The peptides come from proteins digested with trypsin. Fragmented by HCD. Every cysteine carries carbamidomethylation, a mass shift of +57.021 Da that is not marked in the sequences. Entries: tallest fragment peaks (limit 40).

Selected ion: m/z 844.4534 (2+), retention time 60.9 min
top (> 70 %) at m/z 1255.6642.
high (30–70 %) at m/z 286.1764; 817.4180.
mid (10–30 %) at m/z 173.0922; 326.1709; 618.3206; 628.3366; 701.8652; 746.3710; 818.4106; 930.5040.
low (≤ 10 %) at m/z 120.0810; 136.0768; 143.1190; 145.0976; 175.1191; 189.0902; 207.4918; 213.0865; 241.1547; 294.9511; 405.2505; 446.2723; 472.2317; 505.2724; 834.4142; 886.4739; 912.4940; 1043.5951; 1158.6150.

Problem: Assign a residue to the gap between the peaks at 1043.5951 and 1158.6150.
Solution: The residue mass of aspartate (D) is 115.0269, which matches the gap of 115.0199.

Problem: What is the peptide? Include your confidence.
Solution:
  TALFPDLLAQGN(+0.98)ASLR | 0.98

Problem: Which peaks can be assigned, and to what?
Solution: 120.08 immonium F; 145.10 a2; 173.09 b2; 175.12 y1; 213.09 internal PD; 286.18 b3; 326.17 internal PDL; 446.27 y4; 618.32 y6; 628.34 y12^2; 701.87 y13^2; 817.42 y8; 912.49 y9-H2O; 930.50 y9; 1043.60 y10; 1158.62 y11; 1255.66 y12

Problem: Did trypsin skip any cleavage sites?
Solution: It has none.

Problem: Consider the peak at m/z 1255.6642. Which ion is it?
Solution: The ion y12 gives the peak at m/z 1255.6642; it corresponds to the last 12 residues (PDLLAQGNASLR), charge 1+.

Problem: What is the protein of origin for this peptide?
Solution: CD276 antigen (CD276, Q5ZPR3), residues 93 to 108.

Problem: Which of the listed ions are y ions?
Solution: y1, y4, y6, y8, y9, y10, y11, y12 and y13.